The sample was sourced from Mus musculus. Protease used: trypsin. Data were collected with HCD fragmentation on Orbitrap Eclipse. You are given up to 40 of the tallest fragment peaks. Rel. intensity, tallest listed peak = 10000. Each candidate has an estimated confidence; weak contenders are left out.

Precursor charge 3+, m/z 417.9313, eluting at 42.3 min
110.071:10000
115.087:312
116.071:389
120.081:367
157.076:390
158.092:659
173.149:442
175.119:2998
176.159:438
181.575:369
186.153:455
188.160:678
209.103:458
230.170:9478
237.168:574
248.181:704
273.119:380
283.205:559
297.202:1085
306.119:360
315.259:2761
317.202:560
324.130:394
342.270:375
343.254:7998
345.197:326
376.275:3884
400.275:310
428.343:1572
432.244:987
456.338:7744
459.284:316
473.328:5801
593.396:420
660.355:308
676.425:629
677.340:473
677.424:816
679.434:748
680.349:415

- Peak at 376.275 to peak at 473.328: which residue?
  It works out to 97.053, which fits proline (P) (residue mass 97.053).

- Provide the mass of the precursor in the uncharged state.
  It is 1250.772 Da, since (m/z − 1.00728) × 3 gives that value.

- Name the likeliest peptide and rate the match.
  (tmt)-LIHADPK(tmt)
Probability: 95%
Competing matches: none in contention

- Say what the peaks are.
  imm(H) 110.071, tag ion 230.170, b1 343.254, b2 456.338, y2 473.328, y1 376.275, a1 315.259, a2 428.343, b3++ 297.202, y2++ 237.168, int HA 209.103, b3 593.396, int HAD 324.130

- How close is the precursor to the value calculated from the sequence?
  Calc. m/z 417.9324, error -2.5 ppm.